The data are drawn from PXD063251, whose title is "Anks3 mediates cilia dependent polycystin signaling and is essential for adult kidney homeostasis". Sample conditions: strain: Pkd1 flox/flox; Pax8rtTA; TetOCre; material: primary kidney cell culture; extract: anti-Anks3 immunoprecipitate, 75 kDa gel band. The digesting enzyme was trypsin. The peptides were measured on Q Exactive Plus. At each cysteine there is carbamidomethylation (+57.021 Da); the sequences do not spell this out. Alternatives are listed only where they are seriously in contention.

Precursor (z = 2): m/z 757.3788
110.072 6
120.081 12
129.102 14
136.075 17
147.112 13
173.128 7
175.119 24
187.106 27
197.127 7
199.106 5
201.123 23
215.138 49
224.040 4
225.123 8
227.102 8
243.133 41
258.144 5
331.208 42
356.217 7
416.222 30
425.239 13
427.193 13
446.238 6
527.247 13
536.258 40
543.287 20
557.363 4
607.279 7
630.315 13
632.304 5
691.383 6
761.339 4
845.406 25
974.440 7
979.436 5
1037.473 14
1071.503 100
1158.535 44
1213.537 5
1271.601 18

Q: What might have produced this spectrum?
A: EILSPESQSPN[Deamidated]GVR
Reliability: 0.99

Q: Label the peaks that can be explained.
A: y1 at 175.119 | y3 at 331.208 | y4 at 446.238 | y5 at 543.287 | y6 at 630.315 | y8 at 845.406 | y10 at 1071.503 | y10 2+ at 536.258 | y11 at 1158.535 | b2 at 243.133 | b3 at 356.217 | y10-H2O 2+ at 527.247 | b2-H2O at 225.123 | b4-H2O at 425.239 | a2 at 215.138 | internal LS-CO at 173.128 | internal PE-CO at 199.106 | internal LS at 201.123 | internal PE at 227.102

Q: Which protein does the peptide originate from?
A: Ribosomal RNA processing protein 1 homolog B (Rrp1b, Q91YK2), residues 152 to 165.

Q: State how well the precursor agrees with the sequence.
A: Error +0.7 ppm vs. calculated m/z 757.3783.

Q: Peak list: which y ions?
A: y1, y3, y4, y5, y6, y8, y10 and y11.

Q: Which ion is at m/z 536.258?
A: The peak at m/z 536.258 is y10 2+: the last 10 residues (PESQSPNGVR), charge 2+.